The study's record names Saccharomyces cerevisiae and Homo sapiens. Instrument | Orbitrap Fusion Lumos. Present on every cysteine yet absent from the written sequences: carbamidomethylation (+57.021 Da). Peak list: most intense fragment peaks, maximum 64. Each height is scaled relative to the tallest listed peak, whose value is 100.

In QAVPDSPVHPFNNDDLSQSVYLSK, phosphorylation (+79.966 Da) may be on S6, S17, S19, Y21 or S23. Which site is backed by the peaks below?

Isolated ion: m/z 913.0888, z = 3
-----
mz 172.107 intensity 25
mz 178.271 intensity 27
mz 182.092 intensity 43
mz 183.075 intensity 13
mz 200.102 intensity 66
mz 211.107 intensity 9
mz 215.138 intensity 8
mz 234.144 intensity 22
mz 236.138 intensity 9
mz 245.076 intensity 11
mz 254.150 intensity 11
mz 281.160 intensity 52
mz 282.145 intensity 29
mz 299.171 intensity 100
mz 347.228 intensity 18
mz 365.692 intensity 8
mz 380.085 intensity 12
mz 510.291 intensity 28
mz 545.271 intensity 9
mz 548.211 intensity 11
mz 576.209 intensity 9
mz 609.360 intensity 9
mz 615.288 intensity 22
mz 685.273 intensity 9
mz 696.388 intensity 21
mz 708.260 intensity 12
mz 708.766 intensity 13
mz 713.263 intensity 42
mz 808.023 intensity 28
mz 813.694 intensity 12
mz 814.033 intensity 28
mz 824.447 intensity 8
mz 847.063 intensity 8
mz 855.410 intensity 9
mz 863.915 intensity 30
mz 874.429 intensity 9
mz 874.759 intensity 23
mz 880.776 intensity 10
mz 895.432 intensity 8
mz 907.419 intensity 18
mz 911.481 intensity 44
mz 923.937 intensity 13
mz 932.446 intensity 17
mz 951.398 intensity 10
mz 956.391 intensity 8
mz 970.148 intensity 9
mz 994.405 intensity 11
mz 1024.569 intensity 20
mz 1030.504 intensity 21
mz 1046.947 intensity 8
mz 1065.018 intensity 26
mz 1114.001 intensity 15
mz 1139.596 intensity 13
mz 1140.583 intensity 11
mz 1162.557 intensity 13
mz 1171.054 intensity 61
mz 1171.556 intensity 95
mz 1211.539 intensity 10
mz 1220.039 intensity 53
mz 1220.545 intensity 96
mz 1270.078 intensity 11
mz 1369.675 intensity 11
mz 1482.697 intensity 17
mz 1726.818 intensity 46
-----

The fragment evidence, y_15^2+ at 863.915, y_8 at 911.481 and y_15 at 1726.818, agrees with S6 but not with S17. Compatible with y_15^2+ at 863.915, y_8 at 911.481 and y_15 at 1726.818: S6. Not compatible: S19. A fit to y_15^2+ at 863.915, y_8 at 911.481 and y_15 at 1726.818 is obtained with S6 and not with Y21. The modification resides on S6; written in full, QAVPDS[Phospho]PVHPFNNDDLSQSVYLSK.

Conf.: 0.99
Annotated peaks: 299.17 b_3; 1220.55 y_21^2+ isotope; 1171.56 y_21-H3PO4^2+ isotope; 200.10 b_2; 1171.05 y_21-H3PO4^2+; 1220.04 y_21^2+; 281.16 b_3-H2O; 1726.82 y_15; 911.48 y_8; 182.09 b_2-H2O; 713.26 internal PDS[Phospho]PVH; 863.92 y_15^2+; 282.15 b_3-NH3; 510.29 y_4; 814.03 y_21^3+ isotope; 1065.02 y_19-H3PO4^2+; 172.11 a_2; 234.14 y_2; 1030.50 y_18^2+; 696.39 y_6; 1024.57 y_9; 907.42 p-NH3^3+; 347.23 y_3; 932.45 y_16^2+; 1482.70 y_13; 1114.00 y_19^2+; 923.94 y_16-NH3^2+; 183.08 b_2-NH3; 1139.60 y_10; 380.09 internal PDS[Phospho]; 813.69 y_21^3+; 1140.58 y_10 isotope; 994.41 b_9-NH3; 1211.54 y_21-NH3^2+; 576.21 internal PDS[Phospho]PV; 609.36 y_5; 855.41 y_15-NH3^2+; 824.45 y_7